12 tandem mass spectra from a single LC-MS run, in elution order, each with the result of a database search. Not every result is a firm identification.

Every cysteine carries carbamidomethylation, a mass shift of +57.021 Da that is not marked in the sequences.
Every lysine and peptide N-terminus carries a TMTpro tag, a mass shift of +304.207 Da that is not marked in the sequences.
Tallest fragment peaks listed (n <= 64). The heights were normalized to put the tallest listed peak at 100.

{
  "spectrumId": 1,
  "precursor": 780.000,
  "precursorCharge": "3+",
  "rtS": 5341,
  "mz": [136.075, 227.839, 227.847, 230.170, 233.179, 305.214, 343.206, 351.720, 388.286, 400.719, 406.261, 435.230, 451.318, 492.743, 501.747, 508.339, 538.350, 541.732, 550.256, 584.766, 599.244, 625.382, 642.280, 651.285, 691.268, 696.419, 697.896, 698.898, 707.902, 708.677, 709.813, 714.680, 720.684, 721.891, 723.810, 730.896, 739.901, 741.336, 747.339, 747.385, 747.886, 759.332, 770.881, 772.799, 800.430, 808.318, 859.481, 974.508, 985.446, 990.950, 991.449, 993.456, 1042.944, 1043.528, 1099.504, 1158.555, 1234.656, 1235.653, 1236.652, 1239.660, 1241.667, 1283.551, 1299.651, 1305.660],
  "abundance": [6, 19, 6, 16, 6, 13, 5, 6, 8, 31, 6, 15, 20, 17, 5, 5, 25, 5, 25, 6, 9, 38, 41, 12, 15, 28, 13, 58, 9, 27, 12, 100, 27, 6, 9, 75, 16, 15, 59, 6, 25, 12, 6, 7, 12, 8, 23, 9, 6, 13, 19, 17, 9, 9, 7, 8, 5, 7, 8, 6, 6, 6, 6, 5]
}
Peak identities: {"747.339": "prec-98^3", "625.382": "y3", "400.719": "b4^2", "696.419": "y4", "550.256": "b7-98^2", "538.350": "y2", "859.481": "y5", "451.318": "y1", "492.743": "b6-98^2", "691.268": "b9-98^2", "435.230": "b5-98^2", "305.214": "tag ion", "800.430": "b4", "1043.528": "y7-98", "599.244": "b7^2", "974.508": "y6", "808.318": "b11-98^2", "1158.555": "y8-98", "772.799": "b10-98^2", "1099.504": "b7-98", "136.075": "Imm-Y", "541.732": "b6^2", "343.206": "b3^2"}
Peptide call: RSHDS[Phospho]DDS[Phospho]DYASSK (confident)
Chemical formula: C77[13C]14H144N22[15N]4O41P2; Backbone bonds with an ion: 10 of 13; Order taken from the database: R1-H3, S5-D6

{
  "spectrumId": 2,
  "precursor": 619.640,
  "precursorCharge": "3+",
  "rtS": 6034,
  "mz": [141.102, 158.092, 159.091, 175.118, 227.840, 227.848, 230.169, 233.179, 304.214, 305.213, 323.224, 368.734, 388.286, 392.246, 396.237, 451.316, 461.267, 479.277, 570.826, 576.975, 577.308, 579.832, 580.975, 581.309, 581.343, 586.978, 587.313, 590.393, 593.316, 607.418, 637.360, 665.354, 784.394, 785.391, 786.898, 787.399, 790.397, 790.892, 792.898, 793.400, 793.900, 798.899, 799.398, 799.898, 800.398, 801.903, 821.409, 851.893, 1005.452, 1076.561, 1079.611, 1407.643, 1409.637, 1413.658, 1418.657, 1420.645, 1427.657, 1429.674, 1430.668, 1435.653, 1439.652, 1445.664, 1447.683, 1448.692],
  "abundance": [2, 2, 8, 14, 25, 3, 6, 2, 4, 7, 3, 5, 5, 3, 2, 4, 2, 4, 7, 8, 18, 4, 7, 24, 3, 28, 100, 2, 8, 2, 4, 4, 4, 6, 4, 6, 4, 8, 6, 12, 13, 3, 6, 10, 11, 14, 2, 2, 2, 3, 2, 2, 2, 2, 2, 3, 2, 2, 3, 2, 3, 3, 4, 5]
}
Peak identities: {"586.978": "prec-98^3", "175.118": "y1", "159.091": "Imm-W", "305.213": "tag ion", "368.734": "y3^2", "479.277": "b2", "637.360": "a3", "304.214": "y2^2", "665.354": "b3", "392.246": "b1", "607.418": "y2", "461.267": "b2-18", "821.409": "b5-98", "158.092": "y1-17", "590.393": "y2-17"}
Peptide call: SSWSS[Phospho]SDEKR (possible); or SSWS[Phospho]SSDEKR (unlikely); or SSWSSS[Phospho]DEKR (unlikely)
These differ only in where the modification sits.

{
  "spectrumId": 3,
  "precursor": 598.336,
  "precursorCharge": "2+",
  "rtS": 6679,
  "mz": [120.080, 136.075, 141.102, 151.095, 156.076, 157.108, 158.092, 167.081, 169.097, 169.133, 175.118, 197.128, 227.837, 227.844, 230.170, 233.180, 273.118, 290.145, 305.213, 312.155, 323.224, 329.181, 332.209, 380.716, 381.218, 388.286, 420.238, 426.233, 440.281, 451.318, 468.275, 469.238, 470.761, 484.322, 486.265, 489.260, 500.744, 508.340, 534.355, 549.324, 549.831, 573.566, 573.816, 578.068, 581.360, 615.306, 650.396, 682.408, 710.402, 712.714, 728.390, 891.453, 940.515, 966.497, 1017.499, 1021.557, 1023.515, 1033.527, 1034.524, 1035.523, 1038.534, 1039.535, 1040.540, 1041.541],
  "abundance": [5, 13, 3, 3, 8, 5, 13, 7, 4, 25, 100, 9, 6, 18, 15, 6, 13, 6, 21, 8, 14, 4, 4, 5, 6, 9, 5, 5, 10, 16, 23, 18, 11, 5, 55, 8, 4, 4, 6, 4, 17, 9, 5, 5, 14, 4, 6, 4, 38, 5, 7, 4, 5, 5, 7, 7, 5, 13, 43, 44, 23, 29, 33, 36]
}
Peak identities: {"175.118": "y1", "486.265": "y4", "710.402": "b3", "468.275": "b1", "305.213": "tag ion", "469.238": "y4-17", "581.360": "b2", "136.075": "Imm-Y", "273.118": "y2-17", "158.092": "y1-17", "440.281": "a1", "312.155": "internal-PVD", "1021.557": "b6", "728.390": "y6", "290.145": "y2", "157.108": "y1-18", "682.408": "a3", "615.306": "y5"}
Peptide call: YIEPVDR (confident)
Chemical formula: C48[13C]7H87N11[15N]2O16; Backbone bonds with an ion: 5 of 6; Order taken from the database: P4-V5

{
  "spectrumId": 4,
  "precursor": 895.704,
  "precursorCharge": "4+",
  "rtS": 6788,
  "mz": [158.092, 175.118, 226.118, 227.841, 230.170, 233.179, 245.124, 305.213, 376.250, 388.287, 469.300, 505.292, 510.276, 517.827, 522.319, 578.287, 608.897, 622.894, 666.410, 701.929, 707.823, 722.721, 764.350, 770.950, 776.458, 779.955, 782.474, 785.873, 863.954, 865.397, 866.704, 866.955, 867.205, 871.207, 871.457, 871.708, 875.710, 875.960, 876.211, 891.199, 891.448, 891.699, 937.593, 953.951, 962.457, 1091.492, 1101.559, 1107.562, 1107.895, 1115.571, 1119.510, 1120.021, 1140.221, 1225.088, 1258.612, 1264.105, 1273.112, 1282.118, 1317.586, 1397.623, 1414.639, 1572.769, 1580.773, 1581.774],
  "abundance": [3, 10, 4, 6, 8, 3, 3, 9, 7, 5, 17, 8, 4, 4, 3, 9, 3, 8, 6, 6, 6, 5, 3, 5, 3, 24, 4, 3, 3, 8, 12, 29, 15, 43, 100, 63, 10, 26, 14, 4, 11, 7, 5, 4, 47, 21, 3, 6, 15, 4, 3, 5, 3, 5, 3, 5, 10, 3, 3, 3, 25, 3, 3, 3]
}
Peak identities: {"871.457": "prec-98^4+i", "871.708": "prec-98^4+2i", "962.457": "y18^2", "871.207": "prec-98^4", "1414.639": "y14", "779.955": "b10-98^2", "1091.492": "y11", "469.300": "b3^2", "891.448": "prec-17^4", "175.118": "y1", "1273.112": "y25-98^2", "305.213": "tag ion", "578.287": "y6", "505.292": "b2", "622.894": "b6^2", "865.397": "y9", "376.250": "b1", "891.699": "prec-17^4+i", "666.410": "b7^2", "707.823": "y14^2", "701.929": "b8^2", "722.721": "b14^3", "1120.021": "y22-98^2+i", "937.593": "b3", "891.199": "prec-18^4", "517.827": "b4^2", "953.951": "y18-17^2", "226.118": "internal-PQ", "510.276": "internal-PQQR", "785.873": "y15^2", "1397.623": "y14-17", "1119.510": "y22-98^2", "764.350": "y8", "245.124": "y2-17", "1317.586": "y13", "158.092": "y1-17"}
Peptide call: AEKPPLSASS[Phospho]PQQRPPEPETGESAGTSR (probable); or AEKPPLSAS[Phospho]SPQQRPPEPETGESAGTSR (unlikely)
These differ only in where the modification sits.
Chemical formula: C136[13C]14H246N39[15N]4O55P; Backbone bonds with an ion: 16 of 27; Order taken from the database: P5-L6, S9-S10, P11-Q13, P16-E17, P18-E19, G21-E22, S23-S27

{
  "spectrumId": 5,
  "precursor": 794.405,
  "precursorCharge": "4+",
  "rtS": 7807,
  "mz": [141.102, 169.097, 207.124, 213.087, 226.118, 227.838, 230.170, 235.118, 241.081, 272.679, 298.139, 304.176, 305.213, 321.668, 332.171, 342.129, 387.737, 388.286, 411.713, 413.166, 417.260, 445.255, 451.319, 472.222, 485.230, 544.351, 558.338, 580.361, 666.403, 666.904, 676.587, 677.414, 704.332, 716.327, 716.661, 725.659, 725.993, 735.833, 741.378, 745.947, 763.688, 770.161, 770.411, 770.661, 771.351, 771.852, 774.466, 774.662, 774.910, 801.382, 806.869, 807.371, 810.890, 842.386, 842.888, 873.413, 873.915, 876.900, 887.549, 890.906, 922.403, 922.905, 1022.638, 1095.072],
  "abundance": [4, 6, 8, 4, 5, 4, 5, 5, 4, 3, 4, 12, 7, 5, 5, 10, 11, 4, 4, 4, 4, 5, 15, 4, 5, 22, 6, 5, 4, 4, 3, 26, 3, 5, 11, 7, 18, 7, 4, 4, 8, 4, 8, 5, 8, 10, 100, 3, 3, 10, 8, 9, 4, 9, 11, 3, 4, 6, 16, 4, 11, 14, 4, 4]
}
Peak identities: {"774.466": "y4", "677.414": "y3", "544.351": "b2-98", "887.549": "y5", "451.319": "y1", "922.905": "b13^2+i", "922.403": "b13^2", "387.737": "y4^2", "842.888": "b12^2+i", "771.852": "b10^2+i", "807.371": "b11^2+i", "842.386": "b12^2", "771.351": "b10^2", "207.124": "internal-PH-28", "806.869": "b11^2", "735.833": "b9^2", "725.659": "b16^3", "305.213": "tag ion", "558.338": "internal-PPHIL", "332.171": "internal-PPH", "235.118": "internal-PH", "580.361": "y2", "226.118": "internal-PQ", "445.255": "internal-PPHI", "321.668": "b2^2", "485.230": "b5-18^2", "666.904": "y9^2+i", "873.915": "b13-98^2+i", "411.713": "b4-18^2", "666.403": "y9^2", "272.679": "b2-98^2", "873.413": "b13-98^2"}
Peptide call: RT[Phospho]PTM[Oxidation]PQEEAAACPPHILPPEK (confident)
Chemical formula: C123[13C]14H223N32[15N]4O43PS2; Backbone bonds with an ion: 12 of 21; Order taken from the database: R1-T2, P3-E9, P14-H16

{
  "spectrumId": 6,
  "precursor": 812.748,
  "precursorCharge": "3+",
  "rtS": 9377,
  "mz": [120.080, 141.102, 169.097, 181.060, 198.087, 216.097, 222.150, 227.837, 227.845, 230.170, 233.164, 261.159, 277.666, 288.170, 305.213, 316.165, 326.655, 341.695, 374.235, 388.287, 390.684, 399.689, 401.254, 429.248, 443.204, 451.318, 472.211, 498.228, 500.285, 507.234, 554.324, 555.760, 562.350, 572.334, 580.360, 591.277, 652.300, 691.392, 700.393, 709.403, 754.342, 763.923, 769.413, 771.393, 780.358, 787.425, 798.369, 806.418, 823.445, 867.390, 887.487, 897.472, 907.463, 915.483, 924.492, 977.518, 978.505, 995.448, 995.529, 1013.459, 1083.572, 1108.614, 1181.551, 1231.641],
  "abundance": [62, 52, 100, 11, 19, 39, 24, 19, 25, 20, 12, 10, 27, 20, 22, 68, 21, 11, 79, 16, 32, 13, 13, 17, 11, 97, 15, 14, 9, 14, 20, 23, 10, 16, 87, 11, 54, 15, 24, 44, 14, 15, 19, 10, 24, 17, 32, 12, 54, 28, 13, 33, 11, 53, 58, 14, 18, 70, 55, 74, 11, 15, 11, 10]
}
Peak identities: {"169.097": "internal-PA", "451.318": "y1", "580.360": "y2", "1013.459": "b6", "995.448": "b6-18", "316.165": "internal-PAF", "120.080": "Imm-F", "924.492": "y5", "995.529": "y6", "823.445": "y4", "652.300": "b3-18", "915.483": "b6-98", "141.102": "internal-PA-28", "709.403": "y3", "216.097": "internal-QS", "798.369": "b4", "867.390": "b5-18", "780.358": "b4-18", "700.393": "b4-98", "305.213": "tag ion", "198.087": "internal-QS-18", "978.505": "y6-17", "429.248": "internal-PAFL", "787.425": "b5-98", "572.334": "b3-98", "691.392": "y3-18", "1108.614": "y7", "472.211": "b1", "977.518": "y6-18", "233.164": "internal-FL-28", "806.418": "y4-17", "1083.572": "b8-98", "907.463": "y5-17", "1181.551": "b8", "261.159": "internal-FL", "562.350": "y2-18", "500.285": "internal-PAFLA"}
Peptide call: S[Phospho]PTQSQPAFLATNEEK (confident)
Chemical formula: C91[13C]14H169N22[15N]4O37P; Backbone bonds with an ion: 11 of 15; Order taken from the database: P2-Q4, S5-Q6, P7-A8

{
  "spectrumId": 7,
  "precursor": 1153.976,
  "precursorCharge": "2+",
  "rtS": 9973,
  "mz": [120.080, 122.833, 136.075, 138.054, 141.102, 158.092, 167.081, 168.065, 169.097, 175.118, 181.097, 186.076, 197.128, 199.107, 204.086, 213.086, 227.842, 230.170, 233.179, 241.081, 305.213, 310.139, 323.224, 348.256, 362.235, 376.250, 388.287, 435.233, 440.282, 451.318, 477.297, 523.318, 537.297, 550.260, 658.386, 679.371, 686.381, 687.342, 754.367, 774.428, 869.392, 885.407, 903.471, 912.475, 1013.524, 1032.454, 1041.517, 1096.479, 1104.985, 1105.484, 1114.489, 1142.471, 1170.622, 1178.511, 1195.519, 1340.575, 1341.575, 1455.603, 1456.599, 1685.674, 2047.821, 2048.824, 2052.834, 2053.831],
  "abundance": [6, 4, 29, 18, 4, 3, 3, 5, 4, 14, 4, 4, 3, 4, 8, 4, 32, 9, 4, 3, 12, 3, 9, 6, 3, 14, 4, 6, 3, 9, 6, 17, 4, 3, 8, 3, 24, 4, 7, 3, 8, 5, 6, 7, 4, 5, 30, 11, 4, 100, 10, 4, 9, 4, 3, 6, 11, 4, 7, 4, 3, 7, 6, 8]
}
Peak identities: {"136.075": "Imm-Y", "175.118": "y1", "305.213": "tag ion", "869.392": "b5", "1456.599": "y11-98+i", "754.367": "b4", "120.080": "Imm-F", "1340.575": "y10-98", "885.407": "y7-98", "1032.454": "b6", "1104.985": "prec-98^2", "1455.603": "y11-98", "687.342": "y5", "1685.674": "b11-98", "158.092": "y1-17", "362.235": "b1", "1195.519": "b7"}
Peptide call: GYNDDYYEES[Phospho]YFTTR (probable)
Chemical formula: C94[13C]7H137N20[15N]2O38P; Backbone bonds with an ion: 7 of 14; Order taken from the database: Y2-D4, E8-S10, Y11-T14

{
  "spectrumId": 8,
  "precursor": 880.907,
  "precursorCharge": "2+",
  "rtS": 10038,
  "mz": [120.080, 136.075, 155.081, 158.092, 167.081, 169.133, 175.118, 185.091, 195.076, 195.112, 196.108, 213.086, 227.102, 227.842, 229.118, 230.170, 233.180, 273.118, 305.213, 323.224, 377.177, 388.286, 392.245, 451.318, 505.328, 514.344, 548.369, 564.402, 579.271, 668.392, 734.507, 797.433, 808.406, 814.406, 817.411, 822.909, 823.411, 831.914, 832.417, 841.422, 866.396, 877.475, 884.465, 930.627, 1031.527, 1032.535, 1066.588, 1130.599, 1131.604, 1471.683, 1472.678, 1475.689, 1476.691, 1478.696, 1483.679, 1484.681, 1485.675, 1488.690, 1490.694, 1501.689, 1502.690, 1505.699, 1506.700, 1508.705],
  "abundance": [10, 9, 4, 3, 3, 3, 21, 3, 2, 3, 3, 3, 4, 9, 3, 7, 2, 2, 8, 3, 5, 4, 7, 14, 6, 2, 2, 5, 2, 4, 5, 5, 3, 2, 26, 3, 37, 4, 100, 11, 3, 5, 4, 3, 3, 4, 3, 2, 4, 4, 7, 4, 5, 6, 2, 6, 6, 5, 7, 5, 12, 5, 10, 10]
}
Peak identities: {"175.118": "y1", "120.080": "Imm-F", "136.075": "Imm-Y", "305.213": "tag ion", "392.245": "b1", "505.328": "b2", "797.433": "b4", "377.177": "y3", "884.465": "b5", "831.914": "prec-98^2", "668.392": "b3", "158.092": "y1-17", "866.396": "y8-98", "1031.527": "b6", "1130.599": "b7", "273.118": "y2-17"}
Peptide call: SLYESFVSS[Phospho]SDR (possible); or SLYESFVS[Phospho]SSDR (possible)
These differ only in where the modification sits.

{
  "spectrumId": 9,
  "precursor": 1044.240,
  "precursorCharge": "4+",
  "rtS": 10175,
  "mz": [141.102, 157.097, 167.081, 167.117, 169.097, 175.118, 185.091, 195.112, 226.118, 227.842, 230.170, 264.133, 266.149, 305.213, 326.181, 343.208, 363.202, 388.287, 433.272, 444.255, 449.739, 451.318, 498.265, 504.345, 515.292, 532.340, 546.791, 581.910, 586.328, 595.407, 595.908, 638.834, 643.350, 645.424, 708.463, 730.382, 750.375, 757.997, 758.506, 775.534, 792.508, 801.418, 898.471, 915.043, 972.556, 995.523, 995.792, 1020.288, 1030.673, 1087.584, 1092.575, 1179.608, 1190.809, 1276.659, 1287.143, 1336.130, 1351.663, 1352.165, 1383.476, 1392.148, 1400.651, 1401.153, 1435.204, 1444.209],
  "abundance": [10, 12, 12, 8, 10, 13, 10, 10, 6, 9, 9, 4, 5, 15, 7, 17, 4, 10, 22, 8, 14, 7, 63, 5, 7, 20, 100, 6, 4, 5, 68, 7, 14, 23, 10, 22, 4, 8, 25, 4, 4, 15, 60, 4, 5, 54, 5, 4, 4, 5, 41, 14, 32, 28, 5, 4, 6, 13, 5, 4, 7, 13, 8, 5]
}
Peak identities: {"546.791": "y12^2", "595.908": "b5^2", "498.265": "y11^2", "898.471": "y10", "995.523": "y11", "1092.575": "y12", "1190.809": "b5", "1276.659": "y14", "758.506": "b4", "645.424": "b3", "433.272": "b1", "730.382": "y8", "532.340": "b2", "343.208": "y3", "801.418": "y9", "305.213": "tag ion", "449.739": "y10^2", "1179.608": "y13", "643.350": "y7", "175.118": "y1", "1401.153": "b19-98^2+i", "157.097": "internal-PS-28", "167.081": "internal-PS-18", "195.112": "internal-PP", "708.463": "b7^2", "141.102": "internal-PA-28", "185.091": "internal-PS", "169.097": "internal-PA", "444.255": "y4", "757.997": "b8^2", "167.117": "internal-PP-28", "326.181": "y3-17", "515.292": "y5", "638.834": "y14^2", "1400.651": "b19-98^2", "226.118": "internal-PQ", "266.149": "internal-PPA", "504.345": "a2", "363.202": "internal-PPPA", "792.508": "b9-98^2", "586.328": "y6", "1336.130": "b18-98^2"}
Peptide call: QVLLKPQVS[Phospho]EDDDDS[Phospho]DTDEPSPPPASGAATPAR (likely); or QVLLKPQVS[Phospho]EDDDDSDT[Phospho]DEPSPPPASGAATPAR (unlikely); or QVLLKPQVSEDDDDS[Phospho]DT[Phospho]DEPSPPPASGAATPAR (unlikely)
These differ only in where the modification sits.

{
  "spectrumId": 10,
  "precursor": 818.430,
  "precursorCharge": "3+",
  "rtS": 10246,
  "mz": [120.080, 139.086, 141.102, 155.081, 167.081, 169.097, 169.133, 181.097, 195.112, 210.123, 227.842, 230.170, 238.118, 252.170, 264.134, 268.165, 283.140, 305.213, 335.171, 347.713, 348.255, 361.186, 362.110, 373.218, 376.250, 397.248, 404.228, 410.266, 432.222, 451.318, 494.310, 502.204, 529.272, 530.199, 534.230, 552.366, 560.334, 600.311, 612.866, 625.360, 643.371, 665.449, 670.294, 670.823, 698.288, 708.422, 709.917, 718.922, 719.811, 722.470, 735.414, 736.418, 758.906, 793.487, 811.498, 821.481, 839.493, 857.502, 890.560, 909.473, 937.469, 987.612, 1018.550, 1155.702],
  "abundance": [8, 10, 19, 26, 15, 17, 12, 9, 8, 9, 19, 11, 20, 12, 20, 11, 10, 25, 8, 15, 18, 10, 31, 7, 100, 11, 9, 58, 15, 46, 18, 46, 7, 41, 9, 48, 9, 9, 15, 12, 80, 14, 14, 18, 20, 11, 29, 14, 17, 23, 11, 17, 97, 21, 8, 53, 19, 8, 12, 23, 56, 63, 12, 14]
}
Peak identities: {"376.250": "b1", "758.906": "y12^2", "643.371": "b4-98", "987.612": "y7", "410.266": "y5^2", "937.469": "b6", "552.366": "y2", "451.318": "y1", "530.199": "internal-PPS[Phospho]PA", "362.110": "internal-PPS[Phospho]", "709.917": "y12-98^2", "155.081": "internal-PG", "305.213": "tag ion", "909.473": "a6", "722.470": "y4", "141.102": "internal-PA-28", "839.493": "b6-98", "494.310": "y7^2", "348.255": "a1", "169.097": "internal-PA", "612.866": "y10-98^2", "1155.702": "y9", "665.449": "y3", "890.560": "y6", "268.165": "internal-PGL", "560.334": "b3", "195.112": "internal-PP"}
Peptide call: APST[Phospho]PVPPS[Phospho]PAPAPGLTK (confident)
Chemical formula: C93[13C]14H177N21[15N]4O35P2; Backbone bonds with an ion: 11 of 17; Order taken from the database: P2-S3, T4-V6, P7-S9, P10-A11

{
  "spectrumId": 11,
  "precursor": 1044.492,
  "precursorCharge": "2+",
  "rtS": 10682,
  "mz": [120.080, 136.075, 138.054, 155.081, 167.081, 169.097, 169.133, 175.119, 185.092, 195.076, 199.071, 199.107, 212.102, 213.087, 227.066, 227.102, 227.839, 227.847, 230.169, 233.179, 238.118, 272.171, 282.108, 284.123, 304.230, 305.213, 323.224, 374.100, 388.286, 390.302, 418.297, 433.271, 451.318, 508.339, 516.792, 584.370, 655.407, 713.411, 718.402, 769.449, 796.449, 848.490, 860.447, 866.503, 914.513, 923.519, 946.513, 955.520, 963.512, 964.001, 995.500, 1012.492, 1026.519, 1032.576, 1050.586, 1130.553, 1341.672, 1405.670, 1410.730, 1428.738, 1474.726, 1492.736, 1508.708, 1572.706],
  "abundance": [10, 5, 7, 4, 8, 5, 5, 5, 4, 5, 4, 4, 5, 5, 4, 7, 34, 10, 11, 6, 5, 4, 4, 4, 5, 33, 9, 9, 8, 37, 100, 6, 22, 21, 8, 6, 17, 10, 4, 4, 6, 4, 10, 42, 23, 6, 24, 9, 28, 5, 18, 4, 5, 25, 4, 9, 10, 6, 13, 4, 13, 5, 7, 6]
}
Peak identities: {"418.297": "b1", "866.503": "y5", "390.302": "a1", "305.213": "tag ion", "1032.576": "y7-98", "451.318": "y1", "508.339": "y2", "995.500": "prec-98^2", "655.407": "y3", "860.447": "b5-98", "713.411": "b4-98", "120.080": "Imm-F", "1130.553": "y7", "516.792": "y7-98^2", "1572.706": "y11-98", "584.370": "b3-98", "212.102": "internal-PN", "769.449": "y4", "1012.492": "prec-64^2"}
Peptide call: IPS[Phospho]EM[Oxidation]PS[Phospho]PNFGK (confident)
Chemical formula: C74[13C]14H142N16[15N]4O31P2S; Backbone bonds with an ion: 7 of 11; Order taken from the database: P2-M5, P6-S7

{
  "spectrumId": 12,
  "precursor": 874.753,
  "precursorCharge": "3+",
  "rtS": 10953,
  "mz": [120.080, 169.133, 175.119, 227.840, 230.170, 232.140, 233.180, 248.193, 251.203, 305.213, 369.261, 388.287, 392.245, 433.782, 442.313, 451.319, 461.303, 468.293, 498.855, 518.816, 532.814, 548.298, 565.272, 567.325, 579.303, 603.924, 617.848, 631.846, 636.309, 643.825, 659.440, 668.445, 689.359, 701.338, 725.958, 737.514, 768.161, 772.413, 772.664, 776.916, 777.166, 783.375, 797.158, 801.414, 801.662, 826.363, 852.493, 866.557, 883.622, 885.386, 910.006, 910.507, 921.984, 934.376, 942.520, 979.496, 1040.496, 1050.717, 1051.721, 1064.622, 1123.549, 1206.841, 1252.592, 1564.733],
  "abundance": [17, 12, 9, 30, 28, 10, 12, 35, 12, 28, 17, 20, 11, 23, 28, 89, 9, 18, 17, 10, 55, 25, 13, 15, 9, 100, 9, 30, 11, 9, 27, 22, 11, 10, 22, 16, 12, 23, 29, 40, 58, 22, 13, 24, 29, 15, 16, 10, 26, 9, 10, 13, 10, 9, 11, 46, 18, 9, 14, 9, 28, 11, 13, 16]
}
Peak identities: {"979.496": "y9", "1123.549": "y11", "305.213": "tag ion", "548.298": "b3-98", "783.375": "y7", "1040.496": "b7-18", "120.080": "Imm-F", "1564.733": "y15", "826.363": "b5-18", "1252.592": "y12", "565.272": "y5", "636.309": "y6", "392.245": "b1", "232.140": "y2", "175.119": "y1"}
Peptide call: SSS[Phospho]PTLTPSQEGSPVFAGFEGR (likely); or SS[Phospho]SPTLTPSQEGSPVFAGFEGR (unlikely)
These differ only in where the modification sits.

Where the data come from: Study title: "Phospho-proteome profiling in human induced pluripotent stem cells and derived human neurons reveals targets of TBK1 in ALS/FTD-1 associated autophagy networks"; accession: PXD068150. The specimen is from Homo sapiens. Sample conditions: method: TMTpro 18-plex, Orbitrap HCD MS2. Enzyme used for proteolysis: trypsin. Tandem mass spectra were obtained by HCD.